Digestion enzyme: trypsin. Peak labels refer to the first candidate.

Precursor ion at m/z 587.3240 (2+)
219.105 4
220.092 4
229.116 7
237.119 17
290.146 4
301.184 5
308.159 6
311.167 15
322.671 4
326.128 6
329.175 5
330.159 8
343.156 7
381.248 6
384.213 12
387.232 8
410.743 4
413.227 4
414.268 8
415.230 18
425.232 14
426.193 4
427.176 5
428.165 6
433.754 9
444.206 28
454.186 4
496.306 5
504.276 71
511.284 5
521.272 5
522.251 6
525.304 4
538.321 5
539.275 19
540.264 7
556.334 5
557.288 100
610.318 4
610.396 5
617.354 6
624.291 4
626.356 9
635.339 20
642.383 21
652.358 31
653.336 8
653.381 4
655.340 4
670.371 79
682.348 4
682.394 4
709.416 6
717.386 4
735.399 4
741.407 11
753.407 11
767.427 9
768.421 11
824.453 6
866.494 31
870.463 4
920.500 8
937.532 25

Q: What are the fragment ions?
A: {"y2 +FA": 237.119, "y3 +A": 308.159, "y5 +PV": 504.276, "y6 +I": 617.354, "b3 +ITN": 329.175, "b5 +ID": 557.288, "b6 +I": 670.371, "b7 +P": 767.427, "b8 +V": 866.494, "b9 +A": 937.532, "y3-18": 290.146, "b3-18": 311.167, "b4-17": 425.232, "b5-18": 539.275, "b5-17": 540.264, "b6-18": 652.358, "b6-17": 653.336, "b9-17": 920.500, "a3": 301.184, "internal ID": 229.116, "internal NID": 343.156, "internal IPVA": 381.248, "internal PVAF": 415.230, "internal TNID": 444.206}

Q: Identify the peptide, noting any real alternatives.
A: ITNIDIPVAFA (0.98)

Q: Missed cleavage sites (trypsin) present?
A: Zero.

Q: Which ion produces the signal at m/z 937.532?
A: The peak at m/z 937.532 is b9: the first 9 residues (ITNIDIPVA), charge 1+.

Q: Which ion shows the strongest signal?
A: Ion b5 is the peak at m/z 557.288: the first 5 residues (ITNID), charge 1+.

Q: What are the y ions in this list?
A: y2, y3, y5 and y6.